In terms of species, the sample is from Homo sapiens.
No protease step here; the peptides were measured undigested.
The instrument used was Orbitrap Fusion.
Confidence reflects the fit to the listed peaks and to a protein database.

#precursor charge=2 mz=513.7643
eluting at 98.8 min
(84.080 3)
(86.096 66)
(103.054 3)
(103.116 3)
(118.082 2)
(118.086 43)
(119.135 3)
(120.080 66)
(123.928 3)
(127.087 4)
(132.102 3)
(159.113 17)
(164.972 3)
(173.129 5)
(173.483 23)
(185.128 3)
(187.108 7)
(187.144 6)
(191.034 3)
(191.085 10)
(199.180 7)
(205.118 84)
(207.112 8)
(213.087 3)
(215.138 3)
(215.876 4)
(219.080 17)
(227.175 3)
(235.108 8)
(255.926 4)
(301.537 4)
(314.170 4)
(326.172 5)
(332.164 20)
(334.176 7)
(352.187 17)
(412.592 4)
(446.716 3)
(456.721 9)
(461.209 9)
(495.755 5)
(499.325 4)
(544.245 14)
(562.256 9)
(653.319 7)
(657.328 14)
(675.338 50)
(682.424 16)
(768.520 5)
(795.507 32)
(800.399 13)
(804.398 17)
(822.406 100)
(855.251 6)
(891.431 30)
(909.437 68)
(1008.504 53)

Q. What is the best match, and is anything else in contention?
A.
  M[+15.9949]ALETLFSV | 0.99

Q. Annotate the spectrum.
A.
822.406 b7
205.118 y2
909.437 b8
120.080 Imm-F
86.096 Imm-L/I
675.338 b6
118.086 y1
891.431 b8-H2O
332.164 b3
219.080 b2
804.398 b7-H2O
352.187 y3
657.328 b6-H2O
544.245 b5-H2O
191.085 a2
562.256 b5
461.209 b4
207.112 int FS-CO
235.108 int FS
334.176 y3-H2O
187.108 y2-H2O
187.144 int TL-CO
314.170 int ALE
185.128 int AL
215.138 int TL